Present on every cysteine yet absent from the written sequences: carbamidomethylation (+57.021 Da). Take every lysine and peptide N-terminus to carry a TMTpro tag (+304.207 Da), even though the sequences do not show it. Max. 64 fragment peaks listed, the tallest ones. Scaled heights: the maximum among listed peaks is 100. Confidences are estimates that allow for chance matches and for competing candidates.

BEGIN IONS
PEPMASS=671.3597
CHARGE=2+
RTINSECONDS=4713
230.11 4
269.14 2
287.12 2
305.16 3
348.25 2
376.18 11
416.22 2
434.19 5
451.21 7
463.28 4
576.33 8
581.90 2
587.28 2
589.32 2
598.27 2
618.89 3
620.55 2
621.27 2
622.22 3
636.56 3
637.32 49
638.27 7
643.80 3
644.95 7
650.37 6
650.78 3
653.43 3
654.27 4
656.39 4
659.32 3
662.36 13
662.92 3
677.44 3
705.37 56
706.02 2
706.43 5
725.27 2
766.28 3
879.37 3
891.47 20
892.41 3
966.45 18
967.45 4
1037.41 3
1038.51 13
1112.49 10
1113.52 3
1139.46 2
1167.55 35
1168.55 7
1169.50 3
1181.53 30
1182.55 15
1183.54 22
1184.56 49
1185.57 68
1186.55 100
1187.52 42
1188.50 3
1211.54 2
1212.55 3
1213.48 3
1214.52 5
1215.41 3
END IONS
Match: ASLEWFER [99%]
Monoisotopic mass: 1340.7049 Da
Mass error: -0.1 ppm
Explained intensity: 38%
Backbone bonds with an ion: 7 of 7
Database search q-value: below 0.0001
Organism: Streptomyces formicae
Precursor neutral mass: 1340.705 Da
Order not shown by the fragments: none
Marked peaks:
- 287.12: y2-NH3
- 348.25: a1
- 376.18: b1
- 434.19: y3-NH3
- 451.21: y3
- 463.28: b2
- 576.33: b3
- 637.32: y4
- 638.27: y4 isotope
- 662.36: p-H2O(2+)
- 705.37: b4
- 766.28: y5
- 879.37: y6
- 891.47: b5
- 892.41: b5 isotope
- 966.45: y7
- 967.45: y7 isotope
- 1038.51: b6
- 1167.55: b7
- 1168.55: b7 isotope

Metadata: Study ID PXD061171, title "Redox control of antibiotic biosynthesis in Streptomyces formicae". Taxon: Streptomyces formicae. Sample details: material: whole-cell biomass; medium: SFM agar; time: 5 days growth. The protease used was trypsin. The peptide ions were fragmented by CID; the mass spectrometer was Orbitrap Eclipse. The fragment scans are low resolution (about ±0.5 m/z).